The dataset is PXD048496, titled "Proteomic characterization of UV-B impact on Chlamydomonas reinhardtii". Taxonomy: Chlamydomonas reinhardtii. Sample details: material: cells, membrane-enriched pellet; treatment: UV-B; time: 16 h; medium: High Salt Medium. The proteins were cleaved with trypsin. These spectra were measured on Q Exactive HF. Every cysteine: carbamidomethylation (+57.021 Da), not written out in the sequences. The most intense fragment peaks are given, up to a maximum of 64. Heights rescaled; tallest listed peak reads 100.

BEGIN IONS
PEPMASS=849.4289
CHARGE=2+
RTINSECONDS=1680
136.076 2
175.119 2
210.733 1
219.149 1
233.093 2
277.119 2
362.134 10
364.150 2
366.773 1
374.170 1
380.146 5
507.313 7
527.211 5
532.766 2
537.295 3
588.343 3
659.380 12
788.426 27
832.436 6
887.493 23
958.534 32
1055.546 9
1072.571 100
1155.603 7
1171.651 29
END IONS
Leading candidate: YSEFVNAVEAGKVER
Conf.: 0.99
Modified residues: none | Chemical formula: C75H116N20O25 | Precursor error: +0.7 ppm | Intensity explained: 90% | Backbone bonds with an ion: 9 of 14 | Protein match: AAA+ ATPase domain-containing protein (CHLRE_12g485800v5, A8IL08) | Protein positions: 133-147 | Observed mass: 1696.843 Da
Annotation: 175.119 = y1+, 588.343 = y5+, 659.380 = y6+, 788.426 = y7+, 887.493 = y8+, 958.534 = y9+, 1072.571 = y10+, 1171.651 = y11+, 380.146 = b3+, 527.211 = b4+, 1055.546 = y10-NH3+, 233.093 = b2-H2O+, 362.134 = b3-H2O+, 277.119 = EF internal, 364.150 = SEF internal, 136.076 = imm Y